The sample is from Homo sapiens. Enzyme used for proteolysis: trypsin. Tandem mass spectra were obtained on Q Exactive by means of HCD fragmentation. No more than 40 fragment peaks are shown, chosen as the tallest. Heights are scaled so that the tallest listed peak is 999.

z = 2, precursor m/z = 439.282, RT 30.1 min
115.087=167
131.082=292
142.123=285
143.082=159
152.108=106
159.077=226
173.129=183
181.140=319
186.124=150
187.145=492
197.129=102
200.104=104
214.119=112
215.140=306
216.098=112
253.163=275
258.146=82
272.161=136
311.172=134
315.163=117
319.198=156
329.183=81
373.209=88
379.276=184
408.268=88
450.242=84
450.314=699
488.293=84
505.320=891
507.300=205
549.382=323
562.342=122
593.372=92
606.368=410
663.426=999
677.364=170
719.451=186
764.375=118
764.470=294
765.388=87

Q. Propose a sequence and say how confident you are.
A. LTNVAVVR[+6.0201], 99%

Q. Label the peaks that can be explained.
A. 181.140 [y(1)] | 186.124 [internal NV-CO] | 187.145 [a(2)] | 197.129 [b(2)-H2O] | 214.119 [internal NV] | 215.140 [b(2)] | 216.098 [internal TN] | 311.172 [b(3)-H2O] | 329.183 [b(3)] | 379.276 [y(3)] | 450.314 [y(4)] | 549.382 [y(5)] | 663.426 [y(6)] | 764.470 [y(7)]

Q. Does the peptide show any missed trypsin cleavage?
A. Zero missed sites.

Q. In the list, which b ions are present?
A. b2 and b3.

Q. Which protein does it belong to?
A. Ribosome maturation protein SBDS (SBDS, Q9Y3A5), residues 12 to 19.